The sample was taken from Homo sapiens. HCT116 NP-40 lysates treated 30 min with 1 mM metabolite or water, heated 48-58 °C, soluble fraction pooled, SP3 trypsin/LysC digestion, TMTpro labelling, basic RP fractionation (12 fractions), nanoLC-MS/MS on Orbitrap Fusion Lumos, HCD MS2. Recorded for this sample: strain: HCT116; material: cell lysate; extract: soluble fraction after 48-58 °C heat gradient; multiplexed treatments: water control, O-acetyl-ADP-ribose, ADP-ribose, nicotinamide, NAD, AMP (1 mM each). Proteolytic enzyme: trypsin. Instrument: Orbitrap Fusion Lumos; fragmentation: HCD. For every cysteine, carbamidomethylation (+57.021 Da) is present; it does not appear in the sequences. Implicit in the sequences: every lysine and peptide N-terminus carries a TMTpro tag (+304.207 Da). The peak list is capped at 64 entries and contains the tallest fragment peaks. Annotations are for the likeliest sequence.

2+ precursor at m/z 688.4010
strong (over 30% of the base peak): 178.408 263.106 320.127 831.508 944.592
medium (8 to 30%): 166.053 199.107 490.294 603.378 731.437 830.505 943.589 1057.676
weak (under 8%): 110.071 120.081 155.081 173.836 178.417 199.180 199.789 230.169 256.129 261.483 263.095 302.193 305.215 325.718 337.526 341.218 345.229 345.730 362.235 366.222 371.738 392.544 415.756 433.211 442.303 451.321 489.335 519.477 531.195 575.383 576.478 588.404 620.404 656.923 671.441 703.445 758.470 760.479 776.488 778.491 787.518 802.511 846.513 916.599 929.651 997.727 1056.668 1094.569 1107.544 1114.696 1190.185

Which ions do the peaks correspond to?
* 166.053 = y1
* 263.106 = y2
* 320.127 = y3
* 433.211 = y4
* 362.235 = b1
* 490.294 = b2
* 603.378 = b3
* 731.437 = b4
* 830.505 = b5
* 943.589 = b6
* 1056.668 = b7
* 199.107 = y2-CH4SO
* 256.129 = y3-CH4SO
* 575.383 = a3
* 703.445 = a4
* 802.511 = a5
* 155.081 = internal-GP
* 341.218 = internal-IQV
* 305.215 = cleaved tag

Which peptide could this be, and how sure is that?
GQIQVILGPM(ox) (near certain, 99%)

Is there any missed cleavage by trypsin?
The peptide contains none.